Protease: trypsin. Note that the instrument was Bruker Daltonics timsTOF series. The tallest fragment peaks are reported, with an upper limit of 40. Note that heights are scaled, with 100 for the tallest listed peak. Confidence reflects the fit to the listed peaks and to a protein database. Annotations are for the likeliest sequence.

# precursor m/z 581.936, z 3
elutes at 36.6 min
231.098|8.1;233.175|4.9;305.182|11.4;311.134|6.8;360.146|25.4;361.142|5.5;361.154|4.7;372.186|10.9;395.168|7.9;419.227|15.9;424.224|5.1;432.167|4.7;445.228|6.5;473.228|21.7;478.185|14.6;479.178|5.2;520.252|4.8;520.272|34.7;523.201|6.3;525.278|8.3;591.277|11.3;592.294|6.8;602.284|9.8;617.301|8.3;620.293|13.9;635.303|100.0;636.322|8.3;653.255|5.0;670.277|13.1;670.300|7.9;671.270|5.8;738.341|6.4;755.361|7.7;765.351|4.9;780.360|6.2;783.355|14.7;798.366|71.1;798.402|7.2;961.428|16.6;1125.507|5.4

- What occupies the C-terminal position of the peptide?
  Lysine (K)

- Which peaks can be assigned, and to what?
  231.098: b2
305.182: y3
360.146: b3
419.227: y4
424.224: IFY internal
445.228: a4
473.228: b4
520.272: y5
592.294: a5
602.284: b5-H2O
620.293: b5
635.303: y6
755.361: a6
765.351: b6-H2O
780.360: y7-H2O
783.355: b6
798.366: y7
961.428: y8

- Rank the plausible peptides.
  TEEIFYYYDTNTGK [99%]

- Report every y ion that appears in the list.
  y3, y4, y5, y6, y7 and y8.

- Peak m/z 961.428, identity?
  m/z 961.428 represents y8, namely the last 8 residues (YYDTNTGK), charge 1+.